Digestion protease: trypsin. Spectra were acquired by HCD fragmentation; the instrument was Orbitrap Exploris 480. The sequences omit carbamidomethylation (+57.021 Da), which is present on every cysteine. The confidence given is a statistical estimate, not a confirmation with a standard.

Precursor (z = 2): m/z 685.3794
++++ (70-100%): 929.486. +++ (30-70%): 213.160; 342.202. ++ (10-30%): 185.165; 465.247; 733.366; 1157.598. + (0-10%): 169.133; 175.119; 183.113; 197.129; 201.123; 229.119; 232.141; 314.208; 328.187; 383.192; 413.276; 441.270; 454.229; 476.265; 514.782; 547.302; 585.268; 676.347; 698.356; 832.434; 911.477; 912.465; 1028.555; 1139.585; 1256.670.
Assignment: IVEVPVGEAMIGR - 99%
Molecular formula: C60H104N16O18S
Theoretical neutral mass: 1368.7435 Da
Explained intensity: 98%
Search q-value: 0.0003
Residues whose order the peaks leave open: M10-I11
Peak labels: y9 at 929.486, b3 at 342.202, b2 at 213.160, a2 at 185.165, y11 at 1157.598, y7 at 733.366, y9(2+) at 465.247, y10 at 1028.555, VE internal at 229.119, y5 at 547.302, y8 at 832.434, VP-CO internal at 169.133, VE-CO internal at 201.123, VP internal at 197.129, y9-NH3 at 912.465, a4 at 413.276, VEV internal at 328.187, PVGEAM internal at 585.268, b4 at 441.270, y11-H2O at 1139.585, y2 at 232.141, y1 at 175.119, a3 at 314.208, y9-H2O at 911.477, PVGE internal at 383.192, y12 at 1256.670, y6 at 676.347, PVGEA internal at 454.229, y10(2+) at 514.782, y4 at 476.265